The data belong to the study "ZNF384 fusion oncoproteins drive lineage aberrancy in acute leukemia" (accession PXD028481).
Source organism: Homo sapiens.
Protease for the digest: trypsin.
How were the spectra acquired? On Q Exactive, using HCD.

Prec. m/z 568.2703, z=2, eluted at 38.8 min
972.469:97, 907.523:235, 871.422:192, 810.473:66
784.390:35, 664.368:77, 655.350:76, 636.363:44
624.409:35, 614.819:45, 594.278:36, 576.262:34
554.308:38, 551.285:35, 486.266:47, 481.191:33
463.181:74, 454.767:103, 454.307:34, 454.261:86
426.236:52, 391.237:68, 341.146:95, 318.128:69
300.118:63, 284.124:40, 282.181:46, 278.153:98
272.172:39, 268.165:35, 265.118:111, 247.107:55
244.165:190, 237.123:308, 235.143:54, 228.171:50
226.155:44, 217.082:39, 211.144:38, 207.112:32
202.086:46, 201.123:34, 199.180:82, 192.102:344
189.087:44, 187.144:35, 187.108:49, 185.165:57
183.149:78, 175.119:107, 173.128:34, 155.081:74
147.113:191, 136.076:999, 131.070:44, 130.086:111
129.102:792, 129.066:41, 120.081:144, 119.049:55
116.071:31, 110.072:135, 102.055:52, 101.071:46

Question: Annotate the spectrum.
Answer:
- Imm-E, 102.055
- y(1)-H2O, 129.102
- y(1)-NH3, 130.086
- Imm-Y, 136.076
- y(1), 147.113
- a(2), 237.123
- b(2)-H2O, 247.107
- b(2), 265.118
- y(2), 278.153
- int. TSE-H2O, 300.118
- int. TSE, 318.128
- y(3), 391.237
- b(4)-H2O, 463.181
- b(4), 481.191
- y(5), 655.350
- y(6), 784.390
- y(7), 871.422
- y(8), 972.469

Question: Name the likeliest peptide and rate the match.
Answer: YTSETYLMK
Estimated confidence: secure, 99%

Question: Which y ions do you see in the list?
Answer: y1, y2, y3, y5, y6, y7 and y8.

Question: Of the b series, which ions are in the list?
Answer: b2 and b4.

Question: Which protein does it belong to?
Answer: Zinc finger protein 384 (ZNF384, Q8TF68), residues 442 to 450; it is shared, with other genes numbering 1.